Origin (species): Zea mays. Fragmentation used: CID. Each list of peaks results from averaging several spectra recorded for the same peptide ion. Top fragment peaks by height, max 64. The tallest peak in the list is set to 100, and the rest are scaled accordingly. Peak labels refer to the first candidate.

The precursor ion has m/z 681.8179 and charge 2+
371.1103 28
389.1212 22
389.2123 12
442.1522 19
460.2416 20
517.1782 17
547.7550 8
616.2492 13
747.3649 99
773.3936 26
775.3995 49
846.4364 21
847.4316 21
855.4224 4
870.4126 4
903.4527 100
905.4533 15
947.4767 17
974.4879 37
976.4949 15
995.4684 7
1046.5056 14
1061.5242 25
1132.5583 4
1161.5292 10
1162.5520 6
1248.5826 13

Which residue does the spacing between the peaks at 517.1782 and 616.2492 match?
A residue mass of 99.0684, that of valine (V), matches the observed gap of 99.0710.

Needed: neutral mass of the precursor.
It comes to 1361.621 Da, via (m/z − 1.00728) × 2.

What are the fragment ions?
y4 389.2123, y5 +A 460.2416, y7 +TW 747.3649, y8 +V 846.4364, y9 +G 903.4527, y10 +A 974.4879, y11 +S 1061.5242, y12 +A 1132.5583, b4 389.1212, b6 +AG 517.1782, b7 +V 616.2492, b4-H2O 371.1103, b5-H2O 442.1522, y8 isotope 847.4316

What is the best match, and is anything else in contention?
  DDASAGVTWANAGK	99%